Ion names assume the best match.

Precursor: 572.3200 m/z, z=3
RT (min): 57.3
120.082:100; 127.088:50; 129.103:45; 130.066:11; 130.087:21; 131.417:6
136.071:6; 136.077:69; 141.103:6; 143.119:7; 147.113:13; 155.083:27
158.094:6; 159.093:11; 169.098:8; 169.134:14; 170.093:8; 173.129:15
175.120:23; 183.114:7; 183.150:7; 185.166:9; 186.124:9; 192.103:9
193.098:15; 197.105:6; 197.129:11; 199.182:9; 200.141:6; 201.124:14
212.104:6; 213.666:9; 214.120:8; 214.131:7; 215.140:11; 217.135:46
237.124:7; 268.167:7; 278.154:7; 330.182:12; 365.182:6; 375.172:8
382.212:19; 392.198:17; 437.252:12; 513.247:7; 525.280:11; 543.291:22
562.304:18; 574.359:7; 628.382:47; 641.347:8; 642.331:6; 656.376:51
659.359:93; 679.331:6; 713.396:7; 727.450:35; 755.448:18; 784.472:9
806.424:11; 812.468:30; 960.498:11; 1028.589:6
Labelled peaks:
* 147.113 = y1 +K
* 278.154 = y2 +M
* 392.198 = y3 +N
* 562.304 = y5 +GL
* 659.359 = y6 +P
* 330.182 = y6^2
* 806.424 = y7 +F
* 960.498 = y9 +GP
* 214.131 = b2 +GR
* 543.291 = b5 +ELS
* 656.376 = b6 +L
* 755.448 = b7 +V
* 812.468 = b8 +G
* 129.103 = y1-18
* 130.087 = y1-17
* 375.172 = y3-17
* 642.331 = y6-17
* 197.105 = b2-17
* 525.280 = b5-18
* 628.382 = a6
* 727.450 = a7
* 784.472 = a8
* 127.088 = int GP-28
* 155.083 = int GP
* 173.129 = int LS-28
* 183.114 = int LS-18
* 201.124 = int LS
* 268.167 = int PGL
* 382.212 = int PGLN
* 513.247 = int PGLNM
* 120.082 = imm(F)
Suggested sequence: GRELSLVGPFPGLNMK [very high]
Modifications: none
Calculated mass: 1713.9236 Da
Species: Homo sapiens
Precursor neutral mass: 1713.938 Da
Stretches of unproven order: G1-R2, E3-S5, G12-L13

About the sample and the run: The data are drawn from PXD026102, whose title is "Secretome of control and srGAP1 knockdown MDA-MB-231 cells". This one is from Homo sapiens. Peptides were produced with trypsin as the protease. Instrument: Q Exactive HF.